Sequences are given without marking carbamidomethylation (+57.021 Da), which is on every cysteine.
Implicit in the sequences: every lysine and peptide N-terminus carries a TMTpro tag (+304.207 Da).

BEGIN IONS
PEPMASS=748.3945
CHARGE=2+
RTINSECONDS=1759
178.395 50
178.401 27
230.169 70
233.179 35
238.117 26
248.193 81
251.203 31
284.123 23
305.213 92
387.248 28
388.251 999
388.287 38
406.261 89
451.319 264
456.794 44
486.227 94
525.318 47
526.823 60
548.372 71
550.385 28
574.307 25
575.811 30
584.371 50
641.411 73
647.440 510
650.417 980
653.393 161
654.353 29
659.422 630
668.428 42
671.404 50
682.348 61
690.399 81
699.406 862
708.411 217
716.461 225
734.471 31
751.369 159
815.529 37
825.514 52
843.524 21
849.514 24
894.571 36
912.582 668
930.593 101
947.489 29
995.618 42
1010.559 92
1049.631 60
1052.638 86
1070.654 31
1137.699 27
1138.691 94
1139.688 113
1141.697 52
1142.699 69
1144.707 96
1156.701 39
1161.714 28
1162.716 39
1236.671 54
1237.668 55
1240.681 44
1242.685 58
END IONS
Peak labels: whole tag (305.213), y(1) (451.319), y(6)-H3PO4 2+ (456.794), b(1) (486.227), y(2) (550.385), b(3)-H3PO4 (584.371), y(3) (647.440), a(3) (654.353), b(3) (682.348), parent-H3PO4 2+ (699.406), y(4)-H3PO4 (716.461), b(4)-H3PO4 (751.369), y(5)-H3PO4 (815.529), y(6)-H3PO4 (912.582), b(6)-H3PO4 (947.489), y(6) (1010.559)
First choice: T(+79.97)PVS(+79.97)PVK (99%)
Mods: phosphorylation on T1 and phosphorylation on S4 | Calculated monoisotopic mass: 1494.7745 Da | Mass error: -0.1 ppm | Explained intensity: 38% | Cleavages seen: 5 of 6 | Measured neutral mass: 1494.774 Da | Order not shown by the fragments: P2-V3

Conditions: Sample source (organism): Homo sapiens. The sample: extract: phosphopeptide enrichment (Fe-NTA). Digestion was done with trypsin. Instrument: Orbitrap Fusion Lumos (fragmentation by HCD).